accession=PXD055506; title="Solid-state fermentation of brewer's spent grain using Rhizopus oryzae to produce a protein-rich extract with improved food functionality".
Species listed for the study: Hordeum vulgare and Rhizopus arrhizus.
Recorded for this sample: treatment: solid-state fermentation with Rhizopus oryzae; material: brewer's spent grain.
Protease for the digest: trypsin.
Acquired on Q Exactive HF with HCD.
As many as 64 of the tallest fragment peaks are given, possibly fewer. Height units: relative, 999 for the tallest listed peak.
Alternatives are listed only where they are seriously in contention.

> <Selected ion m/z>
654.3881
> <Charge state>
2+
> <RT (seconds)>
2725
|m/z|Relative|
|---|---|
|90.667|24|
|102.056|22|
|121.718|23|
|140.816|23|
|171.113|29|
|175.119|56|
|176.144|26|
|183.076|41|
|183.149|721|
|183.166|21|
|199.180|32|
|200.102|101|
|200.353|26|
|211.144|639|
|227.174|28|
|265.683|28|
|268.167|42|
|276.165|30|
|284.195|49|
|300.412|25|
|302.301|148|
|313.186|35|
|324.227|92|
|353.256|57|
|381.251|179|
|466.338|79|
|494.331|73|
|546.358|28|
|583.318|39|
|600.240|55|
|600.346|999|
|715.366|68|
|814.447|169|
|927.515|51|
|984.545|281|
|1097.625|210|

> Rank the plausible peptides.
PLLGIVDPLNTR, high, 99%

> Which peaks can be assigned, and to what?
ion	m/z
y5	600.35
a2	183.15
b2	211.14
y9	984.55
y10	1097.63
b4	381.25
y7	814.45
b3	324.23
a5	466.34
b5	494.33
y6	715.37
a4	353.26
y1	175.12
y8	927.52
int. LLG	284.20
y5-NH3	583.32
int. LL-CO	199.18
y2	276.17
int. LG	171.11
int. LL	227.17

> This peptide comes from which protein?
hydroxyacid-oxoacid transhydrogenase (G6F64_006123, A0A9P7BRV7, Rhizopus oryzae), residues 232 to 243 (not unique: other genes encoding it, 1).